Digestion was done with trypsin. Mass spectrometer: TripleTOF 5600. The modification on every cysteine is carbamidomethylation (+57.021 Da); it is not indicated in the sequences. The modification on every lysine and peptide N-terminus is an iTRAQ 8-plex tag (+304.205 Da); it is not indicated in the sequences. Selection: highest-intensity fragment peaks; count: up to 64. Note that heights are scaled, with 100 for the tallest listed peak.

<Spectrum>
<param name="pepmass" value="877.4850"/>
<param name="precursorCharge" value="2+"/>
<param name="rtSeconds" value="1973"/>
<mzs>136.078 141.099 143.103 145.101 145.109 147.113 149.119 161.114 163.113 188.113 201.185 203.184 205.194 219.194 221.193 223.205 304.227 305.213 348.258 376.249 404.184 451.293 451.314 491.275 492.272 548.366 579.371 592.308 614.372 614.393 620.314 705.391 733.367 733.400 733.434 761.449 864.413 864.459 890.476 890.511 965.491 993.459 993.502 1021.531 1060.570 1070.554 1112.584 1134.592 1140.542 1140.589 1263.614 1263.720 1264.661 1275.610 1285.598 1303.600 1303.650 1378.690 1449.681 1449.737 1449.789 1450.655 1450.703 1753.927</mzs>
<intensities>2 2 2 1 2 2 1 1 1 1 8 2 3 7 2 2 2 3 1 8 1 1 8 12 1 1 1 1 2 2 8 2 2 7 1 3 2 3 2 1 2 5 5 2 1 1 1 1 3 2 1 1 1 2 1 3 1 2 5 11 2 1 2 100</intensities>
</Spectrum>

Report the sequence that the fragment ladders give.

The neutral mass is 1752.955 Da for the 2+ precursor at m/z 877.4850.

y ions: C-terminus first, starting mass water plus a proton (19.018):
y1 451.314: +432.296 = K(+304.21)
y2 614.372: +163.058 = Y
y3 761.449: +147.077 = F
y4 890.476: +129.027 = E
y5 1021.531: +131.055 = M
y? 1378.690: +357.159 = residues left unassigned
What is left from the last y ion to MH+: 375.27 = A with the terminal +304.21

b series, N-terminal residue first, counted from a proton (1.007):
b1 376.249: +375.242 = A with the terminal +304.21
b2 491.275: +115.026 = D
b3 620.314: +129.039 = E
b4 733.400: +113.086 = L/I
b5 864.459: +131.059 = M
b6 993.502: +129.043 = E
(MH+ - H2O) less the final b ion: 742.45 = residues left unassigned

Match: ADELMEFYK, calculated mass 1752.922 Da. The steps do not tell L from I, so the letters chosen there are not shown by the ladders.

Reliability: 99%
Peak identities: y1 451.31, y2 614.37, y3 761.45, y4 890.48, y5 1021.53, y8 1378.69, b1 376.25, b2 491.28, b3 620.31, b4 733.40, b5 864.46, b6 993.50, b7 1140.54, b8 1303.60, b8-H2O 1285.60, a1 348.26, a6 965.49, a8 1275.61, prec 1753.93, Imm-Y 136.08, tag ion 305.21